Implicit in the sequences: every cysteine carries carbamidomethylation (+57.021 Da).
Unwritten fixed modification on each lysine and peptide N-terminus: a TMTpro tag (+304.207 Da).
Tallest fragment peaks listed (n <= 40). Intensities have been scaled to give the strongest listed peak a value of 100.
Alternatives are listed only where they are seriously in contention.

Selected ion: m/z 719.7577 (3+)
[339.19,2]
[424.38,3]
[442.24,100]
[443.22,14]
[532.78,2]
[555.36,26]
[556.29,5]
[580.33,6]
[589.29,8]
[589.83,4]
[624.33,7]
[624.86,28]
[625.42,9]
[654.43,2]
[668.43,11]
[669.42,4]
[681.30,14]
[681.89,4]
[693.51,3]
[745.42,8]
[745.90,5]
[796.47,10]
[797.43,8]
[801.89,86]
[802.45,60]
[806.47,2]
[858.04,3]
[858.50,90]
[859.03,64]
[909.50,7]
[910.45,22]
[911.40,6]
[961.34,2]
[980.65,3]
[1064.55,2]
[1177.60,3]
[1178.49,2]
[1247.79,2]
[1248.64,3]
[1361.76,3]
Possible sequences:
1) EYAELPGLALQILPLGR [0.99]
Modified residues: only the fixed ones | Calculated mass: 2156.2530 Da | Intensity explained: 68% | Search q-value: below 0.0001 | Protein: HigA protein (Antitoxin to HigB) (KY5_6158c, A0A291QI34) | Location: 175-191 | Protein's organism: Streptomyces formicae
Annotation: y4 at 442.24 | y4 isotope at 443.22 | b7(2+) at 532.78 | y5 at 555.36 | y5 isotope at 556.29 | b8(2+) at 589.29 | y12(2+) at 624.33 | y6 at 668.43 | y6 isotope at 669.42 | b10(2+) or y13(2+) at 681.30 | y7 at 796.47 | b4 at 797.43 | b12(2+) at 801.89 | b13(2+) at 858.50 | y8 at 909.50 | b5 at 910.45 | b5 isotope at 911.40 | y9 at 980.65 | b7 at 1064.55 | b8 at 1177.60 | b8 isotope at 1178.49 | y12 at 1247.79 | b9 at 1248.64 | b10 at 1361.76

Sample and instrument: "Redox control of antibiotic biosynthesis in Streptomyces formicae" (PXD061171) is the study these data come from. The sample was taken from Streptomyces formicae. The sample: material: whole-cell biomass; medium: SFM agar; time: 5 days growth. enzyme=trypsin. Fragmentation was carried out by CID, with Orbitrap Eclipse as the instrument. Fragment masses are of low resolution, good to about 0.5 m/z.